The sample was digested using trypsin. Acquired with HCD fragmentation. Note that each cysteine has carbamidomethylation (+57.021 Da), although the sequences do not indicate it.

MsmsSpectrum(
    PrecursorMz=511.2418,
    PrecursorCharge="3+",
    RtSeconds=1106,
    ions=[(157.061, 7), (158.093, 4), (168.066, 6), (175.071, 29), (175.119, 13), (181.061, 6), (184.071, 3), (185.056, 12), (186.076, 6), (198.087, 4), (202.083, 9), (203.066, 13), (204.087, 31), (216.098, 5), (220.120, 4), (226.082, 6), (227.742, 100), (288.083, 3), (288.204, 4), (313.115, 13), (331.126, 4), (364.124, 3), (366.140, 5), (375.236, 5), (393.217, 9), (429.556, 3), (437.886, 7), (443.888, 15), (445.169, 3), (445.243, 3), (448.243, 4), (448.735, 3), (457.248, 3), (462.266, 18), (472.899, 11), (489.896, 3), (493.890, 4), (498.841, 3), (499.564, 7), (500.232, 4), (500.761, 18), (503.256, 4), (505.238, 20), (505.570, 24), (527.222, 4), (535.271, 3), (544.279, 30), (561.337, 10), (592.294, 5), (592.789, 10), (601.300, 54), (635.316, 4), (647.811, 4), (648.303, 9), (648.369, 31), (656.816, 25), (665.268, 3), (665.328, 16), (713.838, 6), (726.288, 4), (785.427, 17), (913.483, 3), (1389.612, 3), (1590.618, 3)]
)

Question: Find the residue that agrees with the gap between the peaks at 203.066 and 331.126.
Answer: A gap of 128.060 fits glutamine (Q), residue mass 128.059.

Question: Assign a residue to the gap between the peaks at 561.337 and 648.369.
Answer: Subtraction gives 87.032, which matches the residue mass of serine (S) (87.032).

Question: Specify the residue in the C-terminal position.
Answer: Arginine (R)

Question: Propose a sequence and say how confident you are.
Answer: DSQNSSQHSVSSLR
Confidence: very high

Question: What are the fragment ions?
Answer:
m/z 175.119: y1
m/z 288.204: y2
m/z 375.236: y3
m/z 462.266: y4
m/z 561.337: y5
m/z 648.369: y6
m/z 785.427: y7
m/z 393.217: y7++
m/z 913.483: y8
m/z 457.248: y8++
m/z 500.761: y9++
m/z 544.279: y10++
m/z 601.300: y11++
m/z 665.328: y12++
m/z 443.888: y12+++
m/z 472.899: y13+++
m/z 203.066: b2
m/z 331.126: b3
m/z 445.169: b4
m/z 158.093: y1-NH3
m/z 445.243: y4-NH3
m/z 448.243: y8-H2O++
m/z 448.735: y8-NH3++
m/z 535.271: y10-H2O++
m/z 592.294: y11-H2O++
m/z 592.789: y11-NH3++
m/z 656.816: y12-NH3++
m/z 185.056: b2-H2O
m/z 313.115: b3-H2O
m/z 527.222: b10-NH3++
m/z 175.071: a2
m/z 505.238: precursor-H2O+++
m/z 505.570: precursor-NH3+++
m/z 184.071: NS-H2O internal
m/z 198.087: SQ-H2O internal
m/z 202.083: NS internal
m/z 216.098: SQ internal